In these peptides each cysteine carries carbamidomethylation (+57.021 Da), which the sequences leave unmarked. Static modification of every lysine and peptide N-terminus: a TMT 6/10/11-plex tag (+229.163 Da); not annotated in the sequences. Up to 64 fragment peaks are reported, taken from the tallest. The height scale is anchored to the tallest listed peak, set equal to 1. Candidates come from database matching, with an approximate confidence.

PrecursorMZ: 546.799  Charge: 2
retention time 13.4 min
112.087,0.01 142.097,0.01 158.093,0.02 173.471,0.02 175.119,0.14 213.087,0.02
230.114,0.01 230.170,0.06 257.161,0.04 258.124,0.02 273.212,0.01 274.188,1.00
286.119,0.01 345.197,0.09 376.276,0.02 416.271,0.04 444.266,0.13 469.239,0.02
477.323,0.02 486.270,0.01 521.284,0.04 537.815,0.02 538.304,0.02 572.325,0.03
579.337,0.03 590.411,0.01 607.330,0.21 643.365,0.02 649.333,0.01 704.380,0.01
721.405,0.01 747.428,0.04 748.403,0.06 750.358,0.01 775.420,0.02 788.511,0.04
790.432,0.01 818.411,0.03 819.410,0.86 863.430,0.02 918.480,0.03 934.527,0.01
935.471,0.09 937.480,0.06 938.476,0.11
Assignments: {"y1 +R": 175.119, "y2 +V": 274.188, "y4 +PD": 486.270, "y5 +Y": 649.333, "y6 +V": 748.403, "b1 +D": 345.197, "b2 +V": 444.266, "b3 +Y": 607.330, "b4 +P": 704.380, "b5 +D": 819.410, "b6 +V": 918.480, "y1-NH3": 158.093, "y2-NH3": 257.161, "y4-NH3": 469.239, "a2": 416.271, "a3": 579.337, "internal PD": 213.087, "imm. R-NH3": 112.087, "intact tag": 230.170}
Possible sequences:
1. DVYPDVR (firm, 99%)
Modified residues: only the fixed ones
Elemental formula: C46[13C]4H78N11[15N]O15
Bonds covered: 6 of 6
Species: Chlamydomonas reinhardtii
Neutral mass: 1091.583 Da
Order taken from the database: none

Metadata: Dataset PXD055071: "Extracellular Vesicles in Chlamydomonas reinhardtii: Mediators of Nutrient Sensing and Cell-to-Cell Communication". The sample was obtained from Chlamydomonas reinhardtii. The sample: material: extracellular vesicles from culture medium. Digestion: trypsin. Instrument: Orbitrap Fusion, HCD.